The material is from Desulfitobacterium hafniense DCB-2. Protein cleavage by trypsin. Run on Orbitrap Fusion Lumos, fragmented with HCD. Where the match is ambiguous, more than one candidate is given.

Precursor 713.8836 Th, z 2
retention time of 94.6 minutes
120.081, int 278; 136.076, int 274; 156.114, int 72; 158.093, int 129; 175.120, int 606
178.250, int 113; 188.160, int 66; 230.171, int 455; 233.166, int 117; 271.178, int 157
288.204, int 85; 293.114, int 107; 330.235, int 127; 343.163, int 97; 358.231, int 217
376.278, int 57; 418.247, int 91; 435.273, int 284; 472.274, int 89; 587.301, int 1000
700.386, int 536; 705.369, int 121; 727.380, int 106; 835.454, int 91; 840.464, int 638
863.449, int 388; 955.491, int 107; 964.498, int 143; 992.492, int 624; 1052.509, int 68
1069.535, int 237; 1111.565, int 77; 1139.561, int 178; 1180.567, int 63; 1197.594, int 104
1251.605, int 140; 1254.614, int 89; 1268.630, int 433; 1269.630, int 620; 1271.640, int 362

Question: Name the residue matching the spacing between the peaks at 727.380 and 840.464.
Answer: Gap of 113.084 observed, consistent with residue mass 113.084 for leucine or isoleucine (L/I).

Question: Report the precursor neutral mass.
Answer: 1425.753 Da, where the mass equals 2 times (m/z − 1.00728).

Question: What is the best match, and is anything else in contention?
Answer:
#1 [+229.1629]-QNDIYEFLR - almost certain

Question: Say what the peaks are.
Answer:
587.301: b3
840.464: y6
992.492: b6
175.120: y1
700.386: b4
230.171: intact tag
863.449: b5
435.273: y3
120.081: F immonium
136.076: Y immonium
1069.535: y8
358.231: b1
1139.561: b7
271.178: y2-NH3
964.498: a6
158.093: y1-NH3
330.235: a1
705.369: prec-NH3²⁺
293.114: internal YE
955.491: y7
727.380: y5
343.163: internal NDI
418.247: y3-NH3
835.454: a5
472.274: b2
288.204: y2
1111.565: a7
1052.509: y8-NH3

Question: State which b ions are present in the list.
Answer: b1, b2, b3, b4, b5, b6 and b7.

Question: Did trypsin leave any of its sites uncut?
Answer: No.

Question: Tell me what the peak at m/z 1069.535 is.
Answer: You are looking at y8 at m/z 1069.535, which corresponds to the last 8 residues (NDIYEFLR), charge 1+.

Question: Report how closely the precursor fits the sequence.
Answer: +5.0 ppm, based on a calculated m/z of 713.8800.